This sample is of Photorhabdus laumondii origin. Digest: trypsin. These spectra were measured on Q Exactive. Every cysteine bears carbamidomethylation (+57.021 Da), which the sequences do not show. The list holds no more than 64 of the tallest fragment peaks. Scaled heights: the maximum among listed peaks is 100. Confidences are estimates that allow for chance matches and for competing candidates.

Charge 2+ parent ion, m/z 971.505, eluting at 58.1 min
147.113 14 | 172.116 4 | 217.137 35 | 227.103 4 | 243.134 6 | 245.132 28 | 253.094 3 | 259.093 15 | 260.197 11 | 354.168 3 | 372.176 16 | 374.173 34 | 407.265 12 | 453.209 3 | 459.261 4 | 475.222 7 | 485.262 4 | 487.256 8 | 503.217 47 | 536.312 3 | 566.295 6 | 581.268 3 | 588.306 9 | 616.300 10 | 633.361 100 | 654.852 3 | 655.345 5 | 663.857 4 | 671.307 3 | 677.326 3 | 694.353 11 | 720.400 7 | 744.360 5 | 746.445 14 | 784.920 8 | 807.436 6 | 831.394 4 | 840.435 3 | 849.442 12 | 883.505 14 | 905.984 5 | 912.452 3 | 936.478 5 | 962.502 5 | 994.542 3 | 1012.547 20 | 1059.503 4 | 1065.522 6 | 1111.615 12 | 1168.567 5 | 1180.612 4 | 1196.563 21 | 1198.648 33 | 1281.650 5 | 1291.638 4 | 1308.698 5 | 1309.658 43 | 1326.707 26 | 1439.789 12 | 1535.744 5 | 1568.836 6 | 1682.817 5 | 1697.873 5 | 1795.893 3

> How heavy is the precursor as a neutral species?
By the relation M = (m/z − 1.00728) × 2, M is 1940.995 Da.

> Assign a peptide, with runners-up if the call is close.
MLEEIQSVEHIPEFIK
Match probability: 99%

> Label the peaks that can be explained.
147.113 y_1, 260.197 y_2, 407.265 y_3, 536.312 y_4, 633.361 y_5, 746.445 y_6, 883.505 y_7, 1012.547 y_8, 1111.615 y_9, 1198.648 y_10, 1326.707 y_11, 663.857 y_11++, 1439.789 y_12, 720.400 y_12++, 1568.836 y_13, 784.920 y_13++, 1697.873 y_14, 849.442 y_14++, 905.984 y_15++, 245.132 b_2, 374.173 b_3, 503.217 b_4, 616.300 b_5, 744.360 b_6, 831.394 b_7, 1059.503 b_9, 1196.563 b_10, 1309.658 b_11, 1535.744 b_13, 1682.817 b_14, 1795.893 b_15, 994.542 y_8-H2O, 1308.698 y_11-H2O, 654.852 y_11-H2O++, 840.435 y_14-H2O++, 912.452 b_8-H2O, 1291.638 b_11-H2O, 217.137 a_2, 475.222 a_4, 588.306 a_5, 1168.567 a_10, 1281.650 a_11, 962.502 precursor-H2O++, 227.103 internal PE, 243.134 internal LE, 259.093 internal EE, 354.168 internal LEE-H2O, 372.176 internal LEE, 453.209 internal SVEH, 485.262 internal LEEI, 487.256 internal IPEF